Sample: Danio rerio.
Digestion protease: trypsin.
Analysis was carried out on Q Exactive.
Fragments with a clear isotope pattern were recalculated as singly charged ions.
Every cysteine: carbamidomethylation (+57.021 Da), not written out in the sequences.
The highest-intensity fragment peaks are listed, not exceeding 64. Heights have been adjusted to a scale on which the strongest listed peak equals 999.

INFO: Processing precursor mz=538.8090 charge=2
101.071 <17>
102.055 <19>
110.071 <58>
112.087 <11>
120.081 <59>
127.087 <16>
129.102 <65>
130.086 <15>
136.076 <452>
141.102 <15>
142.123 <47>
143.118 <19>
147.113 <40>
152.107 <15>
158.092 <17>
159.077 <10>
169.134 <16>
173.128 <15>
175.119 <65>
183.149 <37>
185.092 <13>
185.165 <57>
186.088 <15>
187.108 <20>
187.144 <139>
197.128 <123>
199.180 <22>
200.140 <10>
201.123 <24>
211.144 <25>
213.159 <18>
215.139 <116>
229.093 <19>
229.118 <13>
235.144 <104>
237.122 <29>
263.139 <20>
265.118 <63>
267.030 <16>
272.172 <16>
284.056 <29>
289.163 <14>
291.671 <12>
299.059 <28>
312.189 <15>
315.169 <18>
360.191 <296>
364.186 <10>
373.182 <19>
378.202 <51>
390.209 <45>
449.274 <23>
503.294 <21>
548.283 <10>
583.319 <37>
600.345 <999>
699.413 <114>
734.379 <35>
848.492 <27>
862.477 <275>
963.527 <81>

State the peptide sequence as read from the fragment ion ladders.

The precursor ion at m/z 538.8090 carries charge 2+, so its neutral mass is 1075.603 Da.

y series, read from the C-terminus, starting from water plus a proton (19.018):
y1 175.119: +156.101 = R
y(n) 289.163: +114.044 = a gap consistent with N, or G + G
y(n) 390.209: +101.046 = T
y(n) 503.294: +113.085 = L/I
y(n) 600.345: +97.051 = P
y(n) 699.413: +99.068 = V
y(n) 862.477: +163.064 = Y
y(n) 963.527: +101.050 = T
How far from the last y ion to MH+? 113.08 = L/I

Starting from a proton (1.007), the b series reads from the N-terminus:
b2 215.139: +214.132 = possibly L/I + T
b3 378.202: +163.063 = Y

Putting the steps together: LTYVPLT[114.044]R. This is not a full sequence. Leu and Ile weigh the same, so both are written L.

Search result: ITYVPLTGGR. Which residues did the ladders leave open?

114.044 = GG (calculated 114.043)
Calculated mass 1075.603 Da; observed 1075.603 Da.

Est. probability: 99%
Peak annotations:
112.087 → imm(R-NH3)
136.076 → imm(Y)
158.092 → y1-NH3+
159.077 → internal-TG
175.119 → y1+
183.149 → internal-PL-CO
187.144 → a2+
197.128 → b2-H2O+
211.144 → internal-PL
215.139 → b2+
235.144 → internal-YV-CO
237.122 → internal-TY-CO
263.139 → internal-YV
265.118 → internal-TY
289.163 → y3+
291.671 → y6-H2O++
312.189 → internal-PLT
360.191 → b3-H2O+
364.186 → internal-TYV
373.182 → y4-NH3+
378.202 → b3+
390.209 → y4+
503.294 → y5+
583.319 → y6-NH3+
600.345 → y6+
699.413 → y7+
862.477 → y8+
963.527 → y9+